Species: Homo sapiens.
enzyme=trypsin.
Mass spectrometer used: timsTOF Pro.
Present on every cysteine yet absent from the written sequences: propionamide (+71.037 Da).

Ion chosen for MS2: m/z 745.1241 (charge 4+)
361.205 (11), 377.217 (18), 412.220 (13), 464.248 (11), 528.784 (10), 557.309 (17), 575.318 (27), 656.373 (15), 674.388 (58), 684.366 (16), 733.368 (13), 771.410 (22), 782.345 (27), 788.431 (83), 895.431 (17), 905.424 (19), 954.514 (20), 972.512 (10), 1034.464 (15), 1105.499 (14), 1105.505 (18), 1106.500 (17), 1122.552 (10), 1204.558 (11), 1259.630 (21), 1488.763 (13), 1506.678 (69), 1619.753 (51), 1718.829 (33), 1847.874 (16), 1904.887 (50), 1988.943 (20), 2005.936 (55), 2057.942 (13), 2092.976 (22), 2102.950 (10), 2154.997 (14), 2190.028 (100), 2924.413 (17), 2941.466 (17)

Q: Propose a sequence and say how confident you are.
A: KTFPTVNPSTGEVICQVAEGDKEDVDK (very high)

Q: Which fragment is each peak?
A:
- y3, 361.205
- y6, 733.368
- y8, 905.424
- y9, 1034.464
- y10, 1105.499
- y11, 1204.558
- y13, 1506.678
- y14, 1619.753
- y15, 1718.829
- y16, 1847.874
- y17, 1904.887
- y18, 2005.936
- y19, 2092.976
- y20, 2190.028
- b3, 377.217
- b5, 575.318
- b6, 674.388
- b7, 788.431
- b9, 972.512
- b12, 1259.630
- y18-NH3, 1988.943
- b5-H2O, 557.309
- b6-H2O, 656.373
- b7-NH3, 771.410
- b9-H2O, 954.514
- int. PTVN, 412.220
- y10 isotope, 1106.500

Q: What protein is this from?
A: Aldehyde dehydrogenase, mitochondrial (ALDH2, P05091), residues 52 to 78.